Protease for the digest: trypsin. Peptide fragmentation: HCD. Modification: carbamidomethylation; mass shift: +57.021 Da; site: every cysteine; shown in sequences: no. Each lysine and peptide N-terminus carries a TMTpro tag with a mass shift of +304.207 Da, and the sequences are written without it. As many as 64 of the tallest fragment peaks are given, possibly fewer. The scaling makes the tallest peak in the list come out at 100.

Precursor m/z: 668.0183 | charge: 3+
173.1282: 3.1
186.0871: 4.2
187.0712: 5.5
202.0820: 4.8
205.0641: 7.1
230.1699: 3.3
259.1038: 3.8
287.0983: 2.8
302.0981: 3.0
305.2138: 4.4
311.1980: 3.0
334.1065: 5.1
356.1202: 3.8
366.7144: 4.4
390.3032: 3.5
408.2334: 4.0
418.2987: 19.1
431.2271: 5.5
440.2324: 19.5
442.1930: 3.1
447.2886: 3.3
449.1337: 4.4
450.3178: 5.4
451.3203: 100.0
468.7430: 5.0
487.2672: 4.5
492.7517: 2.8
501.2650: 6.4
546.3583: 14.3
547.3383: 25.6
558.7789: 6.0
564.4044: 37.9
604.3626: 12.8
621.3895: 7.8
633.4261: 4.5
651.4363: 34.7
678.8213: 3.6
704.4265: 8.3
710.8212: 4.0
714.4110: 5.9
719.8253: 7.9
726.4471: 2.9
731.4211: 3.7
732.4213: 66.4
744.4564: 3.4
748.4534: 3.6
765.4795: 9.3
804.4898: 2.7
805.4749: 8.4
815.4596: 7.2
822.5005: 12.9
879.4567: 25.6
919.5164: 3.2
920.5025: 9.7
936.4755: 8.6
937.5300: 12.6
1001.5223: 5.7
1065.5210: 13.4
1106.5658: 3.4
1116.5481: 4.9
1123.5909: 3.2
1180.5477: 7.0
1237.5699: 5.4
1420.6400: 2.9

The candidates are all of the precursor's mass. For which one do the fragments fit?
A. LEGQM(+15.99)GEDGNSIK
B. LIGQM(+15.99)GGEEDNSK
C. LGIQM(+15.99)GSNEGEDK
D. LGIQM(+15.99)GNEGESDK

Selected: A, LEGQM(+15.99)GEDGNSIK. Count of matched b and y ions: 16 for A, 4 for B, 3 for C and 3 for D.

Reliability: 99%
Labelled peaks: 186.0871 (int. GQ), 187.0712 (int. EG), 202.0820 (int. NS), 205.0641 (int. M(+15.99)G), 259.1038 (int. GNS), 287.0983 (int. DGN), 302.0981 (int. GED), 305.2138 (intact tag), 334.1065 (int. M(+15.99)GE), 390.3032 (a_1), 418.2987 (b_1), 449.1337 (int. M(+15.99)GED), 451.3203 (y_1), 547.3383 (b_2), 564.4044 (y_2), 604.3626 (b_3), 633.4261 (y_3-H2O), 651.4363 (y_3), 704.4265 (a_4), 714.4110 (b_4-H2O), 732.4213 (b_4), 748.4534 (y_4-NH3), 765.4795 (y_4), 804.4898 (y_5-H2O), 805.4749 (y_5-NH3), 815.4596 (b_5-CH4SO), 822.5005 (y_5), 879.4567 (b_5), 919.5164 (y_6-H2O), 920.5025 (y_6-NH3), 936.4755 (b_6), 937.5300 (y_6), 1001.5223 (prec²⁺), 1065.5210 (b_7), 1106.5658 (y_8-NH3), 1116.5481 (b_8-CH4SO), 1123.5909 (y_8), 1180.5477 (b_8), 1237.5699 (b_9), 1420.6400 (b_11-H2O)